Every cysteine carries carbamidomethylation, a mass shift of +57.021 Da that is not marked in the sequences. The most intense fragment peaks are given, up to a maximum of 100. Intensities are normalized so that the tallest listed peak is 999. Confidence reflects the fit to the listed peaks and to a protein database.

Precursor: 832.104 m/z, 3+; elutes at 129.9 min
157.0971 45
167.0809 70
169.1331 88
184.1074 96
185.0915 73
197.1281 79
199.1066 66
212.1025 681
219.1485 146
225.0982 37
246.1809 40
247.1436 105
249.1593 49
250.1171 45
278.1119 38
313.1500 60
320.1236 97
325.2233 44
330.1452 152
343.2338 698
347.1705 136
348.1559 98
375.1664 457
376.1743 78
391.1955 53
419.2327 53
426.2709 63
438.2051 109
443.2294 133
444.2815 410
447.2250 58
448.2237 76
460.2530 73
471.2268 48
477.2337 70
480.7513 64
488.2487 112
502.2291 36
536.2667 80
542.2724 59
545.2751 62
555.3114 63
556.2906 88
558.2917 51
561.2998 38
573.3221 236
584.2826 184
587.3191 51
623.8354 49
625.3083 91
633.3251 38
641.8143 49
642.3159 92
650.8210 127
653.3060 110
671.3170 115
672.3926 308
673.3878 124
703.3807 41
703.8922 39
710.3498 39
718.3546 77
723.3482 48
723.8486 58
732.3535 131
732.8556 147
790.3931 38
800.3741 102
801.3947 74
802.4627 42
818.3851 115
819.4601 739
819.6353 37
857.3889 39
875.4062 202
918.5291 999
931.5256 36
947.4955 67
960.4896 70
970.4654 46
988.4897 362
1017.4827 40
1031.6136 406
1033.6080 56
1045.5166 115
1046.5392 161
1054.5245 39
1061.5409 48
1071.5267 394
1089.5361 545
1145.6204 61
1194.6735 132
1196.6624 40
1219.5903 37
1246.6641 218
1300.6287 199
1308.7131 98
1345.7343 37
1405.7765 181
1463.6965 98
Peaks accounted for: y2 +VK = 246.1809, y3 +P = 343.2338, y4 +T = 444.2815, y5 +E = 573.3221, y6 +V = 672.3926, y7 +F = 819.4601, y8 +V = 918.5291, y9 +I = 1031.6136, y10 +Y = 1194.6735, y11 +N = 1308.7131, y12 +P = 1405.7765, y12²⁺ = 703.3807, b2 +PS = 185.0915, b3 +Y = 348.1559, b4 +V = 447.2250, b5 +H = 584.2826, b6 +S = 671.3170, b7 +F = 818.3851, b8 +G = 875.4062, b8²⁺ = 438.2051, b9 +L = 988.4897, b10 +T = 1089.5361, b10²⁺ = 545.2751, b12 +PN = 1300.6287, b12²⁺ = 650.8210, b13 +Y = 1463.6965, b13²⁺ = 732.3535, y3-H2O = 325.2233, y4-H2O = 426.2709, y5-H2O = 555.3114, y5-NH3 = 556.2906, y17-NH3²⁺ = 947.4955, b2-H2O = 167.0809, b3-H2O = 330.1452, b6-H2O = 653.3060, b7-H2O = 800.3741, b8-H2O = 857.3889, b9-H2O = 970.4654, b10-H2O = 1071.5267, b10-H2O²⁺ = 536.2667, b12-H2O²⁺ = 641.8143, b13-H2O²⁺ = 723.3482, a2 = 157.0971, a7 = 790.3931, a9 = 960.4896, a10 = 1061.5409, PV-CO internal = 169.1331, PN-CO internal = 184.1074, PV internal = 197.1281, TP internal = 199.1066, PN internal = 212.1025, VF-CO internal = 219.1485, HS internal = 225.0982, VF internal = 247.1436, NY-CO internal = 250.1171, NY internal = 278.1119, TPN internal = 313.1500, PNY internal = 375.1664, NYI internal = 391.1955, FVET internal = 477.2337, PNYI internal = 488.2487, PNYIV internal = 587.3191, b13-H2O²⁺ M+1 = 723.8486, b13²⁺ M+1 = 732.8556
Match: PSYVHSFGLTPNYIVFVETPVK (very strong)
Modified residues: none
Calculated monoisotopic mass: 2493.2944 Da
Protein match: Retinoid isomerohydrolase (RPE65, Q16518)
Protein positions: 237-258
Order not shown by the fragments: P1-S2, V21-K22

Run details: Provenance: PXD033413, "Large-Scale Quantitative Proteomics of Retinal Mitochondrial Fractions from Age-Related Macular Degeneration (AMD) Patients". The sample under study is from Homo sapiens. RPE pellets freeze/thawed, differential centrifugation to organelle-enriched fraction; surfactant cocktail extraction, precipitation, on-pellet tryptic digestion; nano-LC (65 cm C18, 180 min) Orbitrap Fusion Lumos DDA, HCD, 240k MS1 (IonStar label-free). Sample details: material: retinal pigment epithelium, organelle-enriched fraction; clinical group: early AMD (Minnesota Grading System stage 2). Digested with trypsin. The spectra were recorded on Orbitrap Fusion Lumos.